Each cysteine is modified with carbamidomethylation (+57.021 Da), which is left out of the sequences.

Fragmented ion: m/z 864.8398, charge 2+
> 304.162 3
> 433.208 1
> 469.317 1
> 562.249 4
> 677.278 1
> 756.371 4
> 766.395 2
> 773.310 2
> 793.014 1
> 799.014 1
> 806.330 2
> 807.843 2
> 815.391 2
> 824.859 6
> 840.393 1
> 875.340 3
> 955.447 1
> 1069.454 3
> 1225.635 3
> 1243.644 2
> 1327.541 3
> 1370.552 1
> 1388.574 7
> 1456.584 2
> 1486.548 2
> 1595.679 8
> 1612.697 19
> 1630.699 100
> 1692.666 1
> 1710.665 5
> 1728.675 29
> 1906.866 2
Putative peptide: LEGGRQDS(ph)EDEEER, very high
Modified residues: phosphorylation on S8
Chemical formula: C63H102N21O34P
Calculated mass: 1727.6636 Da
Precursor error: +0.9 ppm
Matched intensity: 29%
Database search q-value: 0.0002
Source protein: Polycomb group RING finger protein 6 (PCGF6, Q9BYE7)
Measured neutral mass: 1727.665 Da
Ions assigned:
> 304.162 3 = y2
> 433.208 1 = y3
> 469.317 1 = unassigned
> 562.249 4 = y4
> 677.278 1 = y5
> 756.371 4 = b7
> 766.395 2 = unassigned
> 773.310 2 = unassigned
> 793.014 1 = unassigned
> 799.014 1 = unassigned
> 806.330 2 = y6
> 807.843 2 = unassigned
> 815.391 2 = unassigned
> 824.859 6 = unassigned
> 840.393 1 = unassigned
> 875.340 3 = y7-98
> 955.447 1 = unassigned
> 1069.454 3 = b10-98
> 1225.635 3 = unassigned
> 1243.644 2 = unassigned
> 1327.541 3 = b12-98
> 1370.552 1 = unassigned
> 1388.574 7 = y12-98
> 1456.584 2 = b13-98
> 1486.548 2 = y12
> 1595.679 8 = unassigned
> 1612.697 19 = unassigned
> 1630.699 100 = unassigned
> 1692.666 1 = unassigned
> 1710.665 5 = unassigned
> 1728.675 29 = precursor
> 1906.866 2 = unassigned

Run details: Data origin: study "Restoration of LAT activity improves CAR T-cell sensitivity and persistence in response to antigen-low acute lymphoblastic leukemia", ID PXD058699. Biological source: Homo sapiens. Digestion protease: trypsin. Note that the instrument was Q Exactive HF-X. Where isotope peaks gave a fragment's charge, it was converted to its singly charged m/z.